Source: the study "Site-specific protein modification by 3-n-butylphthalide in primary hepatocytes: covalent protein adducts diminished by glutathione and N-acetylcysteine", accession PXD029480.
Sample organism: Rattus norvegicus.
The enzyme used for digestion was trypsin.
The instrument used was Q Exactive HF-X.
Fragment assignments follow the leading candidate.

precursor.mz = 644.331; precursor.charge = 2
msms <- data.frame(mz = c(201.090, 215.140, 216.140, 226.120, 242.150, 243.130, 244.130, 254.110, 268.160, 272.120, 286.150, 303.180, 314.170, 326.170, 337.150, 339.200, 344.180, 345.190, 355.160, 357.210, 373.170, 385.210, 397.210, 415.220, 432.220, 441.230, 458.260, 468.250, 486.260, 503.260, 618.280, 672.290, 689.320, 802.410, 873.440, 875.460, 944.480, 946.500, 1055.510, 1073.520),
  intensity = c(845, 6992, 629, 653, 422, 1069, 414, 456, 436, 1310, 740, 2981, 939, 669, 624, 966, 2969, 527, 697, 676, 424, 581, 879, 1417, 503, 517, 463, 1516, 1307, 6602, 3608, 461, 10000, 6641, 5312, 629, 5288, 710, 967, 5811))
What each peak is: {"y2+": 303.18, "y3+": 432.22, "y4+": 503.26, "y5+": 618.28, "y6+": 689.32, "y7+": 802.41, "y8+": 873.44, "y9+": 944.48, "y10+": 1073.52, "b2+": 215.14, "b3+": 344.18, "b4+": 415.22, "b5+": 486.26, "y2-NH3+": 286.15, "y6-NH3+": 672.29, "y10-H2O+": 1055.51, "b3-H2O+": 326.17, "b4-H2O+": 397.21, "b5-H2O+": 468.25, "a5+": 458.26, "internal LEA": 314.17, "internal LEAA": 385.21}
Top hit: TLEAAIADAEQR
Probability: 99%
Lower-ranked matches: none found
PTMs: none; Formula: C53H90N16O21; Calculated mass: 1286.6466 Da; Intensity explained: 85%; Bond coverage: 9 of 11; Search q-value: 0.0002; Measured neutral mass: 1286.647 Da; Termini: one end was not made by the enzyme; Order not fixed by the main ion series: T1-L2, Q11-R12